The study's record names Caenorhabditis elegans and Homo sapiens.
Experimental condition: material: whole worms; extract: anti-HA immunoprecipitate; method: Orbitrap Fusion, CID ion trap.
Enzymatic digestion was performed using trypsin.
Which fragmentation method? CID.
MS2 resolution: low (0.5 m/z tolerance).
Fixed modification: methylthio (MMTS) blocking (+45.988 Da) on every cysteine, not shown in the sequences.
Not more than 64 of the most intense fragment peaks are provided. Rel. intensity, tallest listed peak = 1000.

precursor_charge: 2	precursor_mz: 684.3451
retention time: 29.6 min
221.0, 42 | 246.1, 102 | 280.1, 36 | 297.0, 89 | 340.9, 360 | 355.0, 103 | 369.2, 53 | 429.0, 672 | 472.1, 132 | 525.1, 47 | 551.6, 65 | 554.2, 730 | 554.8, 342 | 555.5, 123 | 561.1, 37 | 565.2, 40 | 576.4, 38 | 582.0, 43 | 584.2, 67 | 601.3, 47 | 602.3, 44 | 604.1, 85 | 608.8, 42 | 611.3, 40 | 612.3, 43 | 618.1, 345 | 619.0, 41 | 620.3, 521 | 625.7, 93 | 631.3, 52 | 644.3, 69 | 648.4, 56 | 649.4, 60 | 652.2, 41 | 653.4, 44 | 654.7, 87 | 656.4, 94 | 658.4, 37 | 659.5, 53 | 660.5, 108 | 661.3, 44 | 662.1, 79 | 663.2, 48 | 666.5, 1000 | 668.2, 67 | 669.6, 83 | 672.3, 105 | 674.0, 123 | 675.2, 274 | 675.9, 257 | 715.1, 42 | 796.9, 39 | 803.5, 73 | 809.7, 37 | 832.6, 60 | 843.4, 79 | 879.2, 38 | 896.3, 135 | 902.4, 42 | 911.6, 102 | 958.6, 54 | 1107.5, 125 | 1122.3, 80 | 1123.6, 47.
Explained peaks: 246.1 [y2] | 280.1 [b3-NH3] | 297.0 [b3] | 472.1 [y4] | 525.1 [b5] | 584.2 [y5-NH3] | 601.3 [y5] | 653.4 [b6] | 675.2 [p-H2O^2] | 715.1 [y6] | 843.4 [y7] | 879.2 [b8-NH3] | 896.3 [b8] | 958.6 [y8] | 1122.3 [b10]
Plausible peptides:
1. [Gln->pyro-Glu]-QGQIDKNEPEVK [99%]
Share of listed intensity explained: 16%
Bond coverage: 7 of 11
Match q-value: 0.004
Protein: Acyl-coenzyme A oxidase acox-1.1 (acox-1.1, O62140)
Location: 322-333
Protein's organism: Caenorhabditis elegans